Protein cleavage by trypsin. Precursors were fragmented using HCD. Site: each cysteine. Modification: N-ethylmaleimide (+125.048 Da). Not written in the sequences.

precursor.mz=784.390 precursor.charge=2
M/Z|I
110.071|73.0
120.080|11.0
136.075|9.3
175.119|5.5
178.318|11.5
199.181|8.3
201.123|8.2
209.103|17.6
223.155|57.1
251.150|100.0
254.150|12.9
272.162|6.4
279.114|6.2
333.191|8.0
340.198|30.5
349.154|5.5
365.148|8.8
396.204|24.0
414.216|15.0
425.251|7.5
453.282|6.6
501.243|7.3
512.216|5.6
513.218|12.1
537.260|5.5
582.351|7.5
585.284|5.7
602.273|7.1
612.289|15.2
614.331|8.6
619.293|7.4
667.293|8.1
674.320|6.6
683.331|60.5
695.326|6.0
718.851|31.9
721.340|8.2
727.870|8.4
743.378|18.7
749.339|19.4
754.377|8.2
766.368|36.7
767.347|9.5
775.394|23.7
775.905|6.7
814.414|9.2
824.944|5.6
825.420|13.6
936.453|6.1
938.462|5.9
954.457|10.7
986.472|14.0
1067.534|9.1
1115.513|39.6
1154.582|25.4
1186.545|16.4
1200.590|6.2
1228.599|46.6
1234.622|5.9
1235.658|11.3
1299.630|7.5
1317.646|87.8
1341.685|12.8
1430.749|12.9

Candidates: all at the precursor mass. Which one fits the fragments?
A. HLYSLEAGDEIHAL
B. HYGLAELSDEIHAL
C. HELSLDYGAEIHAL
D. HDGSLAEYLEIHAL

Answer: A (HLYSLEAGDEIHAL).

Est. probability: 99%
Peak labels: 340.20 (y3); 453.28 (y4); 754.38 (y7); 825.42 (y8); 954.46 (y9); 1067.53 (y10); 1154.58 (y11); 1317.65 (y12); 1430.75 (y13); 251.15 (b2); 414.22 (b3); 501.24 (b4); 614.33 (b5); 743.38 (b6); 814.41 (b7); 986.47 (b9); 1115.51 (b10); 1228.60 (b11); 683.33 (b12(2+)); 718.85 (b13(2+)); 936.45 (y9-H2O); 1299.63 (y12-H2O); 396.20 (b3-H2O); 674.32 (b12-H2O(2+)); 223.16 (a2); 1200.59 (a11); 775.39 (p-H2O(2+)); 201.12 (internal SL); 209.10 (internal HA); 110.07 (immonium H); 136.08 (immonium Y)